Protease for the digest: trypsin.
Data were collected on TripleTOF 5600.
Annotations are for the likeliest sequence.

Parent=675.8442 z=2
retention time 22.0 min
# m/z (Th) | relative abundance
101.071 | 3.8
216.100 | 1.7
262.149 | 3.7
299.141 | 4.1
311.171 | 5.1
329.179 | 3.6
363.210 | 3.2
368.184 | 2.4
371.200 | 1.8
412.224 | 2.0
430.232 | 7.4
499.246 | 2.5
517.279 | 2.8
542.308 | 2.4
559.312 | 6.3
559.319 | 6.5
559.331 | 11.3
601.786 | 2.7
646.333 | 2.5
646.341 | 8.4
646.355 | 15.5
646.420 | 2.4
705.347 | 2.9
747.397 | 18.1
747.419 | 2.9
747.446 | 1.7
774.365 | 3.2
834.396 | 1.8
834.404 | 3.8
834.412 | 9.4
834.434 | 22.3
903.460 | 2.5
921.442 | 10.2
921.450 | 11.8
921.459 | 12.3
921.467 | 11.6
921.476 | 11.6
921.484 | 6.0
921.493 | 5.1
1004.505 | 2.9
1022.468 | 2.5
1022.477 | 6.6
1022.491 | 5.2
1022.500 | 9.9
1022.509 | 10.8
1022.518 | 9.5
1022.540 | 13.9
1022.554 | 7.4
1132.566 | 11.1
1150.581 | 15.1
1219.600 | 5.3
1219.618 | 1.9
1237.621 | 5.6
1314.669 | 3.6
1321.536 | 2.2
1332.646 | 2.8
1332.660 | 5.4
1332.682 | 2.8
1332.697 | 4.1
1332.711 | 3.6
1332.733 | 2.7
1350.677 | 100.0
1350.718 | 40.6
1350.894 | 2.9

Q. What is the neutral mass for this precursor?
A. 1349.674 Da, which is the difference m/z − 1.00728 multiplied by 2.

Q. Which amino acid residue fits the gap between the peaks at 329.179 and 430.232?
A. Between the peaks lies a gap of 101.053, matching threonine (T), for which the residue mass is 101.048.

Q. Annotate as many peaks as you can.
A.
101.071 → imm. Q
262.149 → y2
311.171 → b3-H2O
329.179 → b3
412.224 → b4-H2O
430.232 → b4
499.246 → b5-H2O
559.319 → y5
646.355 → y6
705.347 → b7
747.397 → y7
774.365 → b8-H2O
834.434 → y8
903.460 → y9-H2O
921.467 → y9
1004.505 → y10-H2O
1022.509 → y10
1132.566 → y11-H2O
1150.581 → y11
1219.600 → y12-H2O
1237.621 → y12

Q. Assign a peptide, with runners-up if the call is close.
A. ISQTSSTSPVTSR 0.99

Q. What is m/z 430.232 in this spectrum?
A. The peak at m/z 430.232 belongs to b4, i.e. the first 4 residues (ISQT), charge 1+.

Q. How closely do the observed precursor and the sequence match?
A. The calculated m/z comes out at 675.8466, for an error of -3.6 ppm.

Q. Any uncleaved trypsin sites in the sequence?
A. No site was missed.

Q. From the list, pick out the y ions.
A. y2, y5, y6, y7, y8, y9, y10, y11 and y12.